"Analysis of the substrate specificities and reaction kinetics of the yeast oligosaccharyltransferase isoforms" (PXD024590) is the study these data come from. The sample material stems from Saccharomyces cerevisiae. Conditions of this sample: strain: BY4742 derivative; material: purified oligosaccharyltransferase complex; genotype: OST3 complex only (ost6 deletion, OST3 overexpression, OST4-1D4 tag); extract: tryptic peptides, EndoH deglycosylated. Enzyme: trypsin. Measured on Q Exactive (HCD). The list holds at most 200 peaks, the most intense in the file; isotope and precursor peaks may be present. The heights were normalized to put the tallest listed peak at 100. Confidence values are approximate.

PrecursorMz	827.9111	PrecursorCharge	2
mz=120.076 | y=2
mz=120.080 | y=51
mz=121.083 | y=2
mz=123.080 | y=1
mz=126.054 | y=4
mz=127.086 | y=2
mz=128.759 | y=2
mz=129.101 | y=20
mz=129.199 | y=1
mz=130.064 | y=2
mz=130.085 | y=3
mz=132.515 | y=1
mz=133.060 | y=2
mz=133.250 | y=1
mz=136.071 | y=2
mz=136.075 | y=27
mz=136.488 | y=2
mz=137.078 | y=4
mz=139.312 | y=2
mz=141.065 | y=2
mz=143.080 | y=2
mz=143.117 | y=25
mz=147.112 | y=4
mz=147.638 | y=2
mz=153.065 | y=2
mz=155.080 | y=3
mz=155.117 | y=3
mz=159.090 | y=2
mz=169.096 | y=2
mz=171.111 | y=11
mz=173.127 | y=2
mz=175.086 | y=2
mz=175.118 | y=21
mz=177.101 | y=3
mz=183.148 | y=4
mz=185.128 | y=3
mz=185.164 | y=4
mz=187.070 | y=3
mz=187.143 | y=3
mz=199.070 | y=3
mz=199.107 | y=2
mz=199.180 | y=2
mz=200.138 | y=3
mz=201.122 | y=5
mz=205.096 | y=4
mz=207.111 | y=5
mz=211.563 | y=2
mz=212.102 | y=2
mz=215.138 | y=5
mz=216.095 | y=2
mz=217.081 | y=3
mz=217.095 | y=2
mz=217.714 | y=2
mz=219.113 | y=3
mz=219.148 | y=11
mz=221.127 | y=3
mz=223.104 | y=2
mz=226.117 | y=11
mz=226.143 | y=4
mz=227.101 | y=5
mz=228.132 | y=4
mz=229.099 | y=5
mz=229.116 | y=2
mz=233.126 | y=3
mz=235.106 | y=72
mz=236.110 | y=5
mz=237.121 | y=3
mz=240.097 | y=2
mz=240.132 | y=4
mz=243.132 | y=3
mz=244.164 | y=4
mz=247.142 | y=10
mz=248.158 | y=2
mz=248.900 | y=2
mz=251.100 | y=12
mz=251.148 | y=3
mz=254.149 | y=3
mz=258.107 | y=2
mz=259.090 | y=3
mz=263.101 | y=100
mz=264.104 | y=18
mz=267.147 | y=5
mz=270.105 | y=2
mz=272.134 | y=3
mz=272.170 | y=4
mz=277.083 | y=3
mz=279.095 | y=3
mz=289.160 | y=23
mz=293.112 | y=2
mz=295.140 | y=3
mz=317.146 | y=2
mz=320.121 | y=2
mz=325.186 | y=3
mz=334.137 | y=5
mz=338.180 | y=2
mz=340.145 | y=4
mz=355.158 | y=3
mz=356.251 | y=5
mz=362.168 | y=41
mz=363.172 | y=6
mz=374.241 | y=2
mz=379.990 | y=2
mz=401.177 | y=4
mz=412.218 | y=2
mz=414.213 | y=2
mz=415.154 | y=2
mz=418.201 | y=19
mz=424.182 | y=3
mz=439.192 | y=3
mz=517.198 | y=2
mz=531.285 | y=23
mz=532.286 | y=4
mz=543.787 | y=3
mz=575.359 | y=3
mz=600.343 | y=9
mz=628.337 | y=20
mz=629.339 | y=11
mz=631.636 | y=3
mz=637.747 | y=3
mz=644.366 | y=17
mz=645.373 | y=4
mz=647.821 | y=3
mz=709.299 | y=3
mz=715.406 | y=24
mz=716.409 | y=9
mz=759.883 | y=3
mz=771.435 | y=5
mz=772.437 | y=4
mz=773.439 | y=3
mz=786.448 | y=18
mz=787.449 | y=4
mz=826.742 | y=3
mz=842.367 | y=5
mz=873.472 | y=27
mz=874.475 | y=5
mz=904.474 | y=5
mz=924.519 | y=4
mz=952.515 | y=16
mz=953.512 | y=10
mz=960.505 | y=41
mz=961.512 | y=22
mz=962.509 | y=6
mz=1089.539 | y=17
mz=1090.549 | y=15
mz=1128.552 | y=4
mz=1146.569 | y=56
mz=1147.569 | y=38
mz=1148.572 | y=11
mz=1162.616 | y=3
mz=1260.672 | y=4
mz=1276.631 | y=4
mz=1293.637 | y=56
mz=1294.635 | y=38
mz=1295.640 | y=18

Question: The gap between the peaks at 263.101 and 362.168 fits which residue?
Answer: Gap of 99.067 observed, consistent with residue mass 99.068 for valine (V).

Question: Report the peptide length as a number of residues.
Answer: Peptide length = 15 residues.

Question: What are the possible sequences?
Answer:
  DFVFGESSAALLENR (prob. 0.99)

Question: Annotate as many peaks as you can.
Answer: [(120.080, "immonium F"), (121.083, "immonium F isotope"), (143.080, "internal-AA"), (175.118, "y1"), (177.101, "internal-FG-CO"), (185.128, "internal-AL"), (187.070, "internal-GE"), (199.070, "internal-ES-H2O"), (205.096, "internal-FG"), (215.138, "internal-LE-CO"), (217.081, "internal-ES"), (219.148, "internal-FV-CO"), (235.106, "a2"), (236.110, "a2 isotope"), (243.132, "internal-LE"), (247.142, "internal-FV"), (263.101, "b2"), (264.104, "b2 isotope"), (272.134, "y2-NH3"), (289.160, "y2"), (317.146, "internal-SSAA"), (334.137, "internal-FGE"), (362.168, "b3"), (363.172, "b3 isotope"), (401.177, "y3-NH3"), (418.201, "y3"), (531.285, "y4"), (532.286, "y4 isotope"), (644.366, "y5"), (645.373, "y5 isotope"), (715.406, "y6"), (716.409, "y6 isotope"), (786.448, "y7"), (787.449, "y7 isotope"), (873.472, "y8"), (874.475, "y8 isotope"), (960.505, "y9"), (961.512, "y9 isotope"), (962.509, "y9 2nd isotope"), (1089.539, "y10"), (1090.549, "y10 isotope"), (1128.552, "y11-H2O"), (1146.569, "y11"), (1147.569, "y11 isotope"), (1148.572, "y11 2nd isotope"), (1293.637, "y12"), (1294.635, "y12 isotope"), (1295.640, "y12 2nd isotope")]

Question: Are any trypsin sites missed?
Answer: No missed cleavages.

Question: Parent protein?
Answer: Dolichyl-diphosphooligosaccharide--protein glycosyltransferase subunit WBP1 (WBP1, P33767), residues 171 to 185.

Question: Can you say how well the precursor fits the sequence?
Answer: m/z calculated: 827.9072. Resulting error: +4.7 ppm.